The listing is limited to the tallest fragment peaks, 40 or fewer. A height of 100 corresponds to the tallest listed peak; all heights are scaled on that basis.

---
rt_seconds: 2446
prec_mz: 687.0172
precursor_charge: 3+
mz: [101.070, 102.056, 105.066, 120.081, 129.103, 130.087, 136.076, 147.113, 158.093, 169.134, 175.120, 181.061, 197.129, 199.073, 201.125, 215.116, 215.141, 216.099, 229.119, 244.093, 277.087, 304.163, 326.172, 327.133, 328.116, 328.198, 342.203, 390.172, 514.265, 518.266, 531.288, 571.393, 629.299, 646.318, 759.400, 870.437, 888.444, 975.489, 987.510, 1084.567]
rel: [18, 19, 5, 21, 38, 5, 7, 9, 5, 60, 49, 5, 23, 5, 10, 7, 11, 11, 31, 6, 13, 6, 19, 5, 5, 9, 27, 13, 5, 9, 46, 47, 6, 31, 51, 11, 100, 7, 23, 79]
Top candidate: LKM(+15.99)EIESQPVELDQVER
Estimated probability: 98%
Modifications: oxidation on M3 | Calculated monoisotopic mass: 2058.0303 Da | Matched intensity: 78% | Cleavages seen: 9 of 16
What each peak is:
y1+ 175.12
y2+ 304.16
y4+ 531.29
y5+ 646.32
y6+ 759.40
y7+ 888.44
y8+ 987.51
y9+ 1084.57
b4+ 518.27
b8+ 975.49
y1-NH3+ 158.09
y4-NH3+ 514.27
y7-H2O+ 870.44
internal-PV-CO 169.13
internal-PV 197.13
internal-VE-CO 201.13
internal-SQ 216.10
internal-VE 229.12
internal-DQ 244.09
internal-M(+15.99)E 277.09
internal-PVE 326.17
internal-VEL 342.20
internal-M(+15.99)EI 390.17
imm. Q 101.07
imm. E 102.06

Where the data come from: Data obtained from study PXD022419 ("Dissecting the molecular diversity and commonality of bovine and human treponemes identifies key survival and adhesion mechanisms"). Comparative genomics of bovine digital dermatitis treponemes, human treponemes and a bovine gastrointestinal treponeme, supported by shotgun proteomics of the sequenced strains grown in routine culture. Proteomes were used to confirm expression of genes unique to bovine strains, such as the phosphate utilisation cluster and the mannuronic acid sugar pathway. Recorded for this sample: material: cell pellet. Protein cleavage by trypsin. Note that the instrument was Q Exactive.